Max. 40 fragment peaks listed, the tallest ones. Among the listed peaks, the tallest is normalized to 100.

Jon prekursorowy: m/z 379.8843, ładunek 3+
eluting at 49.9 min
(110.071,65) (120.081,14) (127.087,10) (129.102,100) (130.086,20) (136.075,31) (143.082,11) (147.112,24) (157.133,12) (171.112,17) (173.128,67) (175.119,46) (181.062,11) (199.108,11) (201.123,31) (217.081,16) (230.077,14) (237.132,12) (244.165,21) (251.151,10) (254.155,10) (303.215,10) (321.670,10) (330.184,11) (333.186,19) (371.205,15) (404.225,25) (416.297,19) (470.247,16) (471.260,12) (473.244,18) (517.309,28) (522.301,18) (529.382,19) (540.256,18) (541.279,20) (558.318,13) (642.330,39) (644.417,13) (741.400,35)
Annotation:
* 110.071 = imm H
* 175.119 = y1+
* 321.670 = y6++
* 333.186 = y3+
* 371.205 = y7++
* 470.247 = y4+
* 471.260 = y9++
* 541.279 = y5+
* 642.330 = y6+
* 741.400 = y7+
Ranking:
1. VPTVVTAHTGR, 99%
Calculated monoisotopic mass: 1136.6302 Da | Explained intensity: 30% | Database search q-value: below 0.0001 | Protein match: MICAL-like protein 2 (Micall2, Q3TN34) | Protein positions: 535-545 | Measured neutral mass: 1136.631 Da | Stretches of unproven order: V1-P2, T3-V4, T9-G10

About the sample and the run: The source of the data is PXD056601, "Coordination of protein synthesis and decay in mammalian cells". Taxon: Mus musculus. Proteins were subjected to digestion with trypsin. MS/MS on Orbitrap Exploris 480, fragmentation by HCD.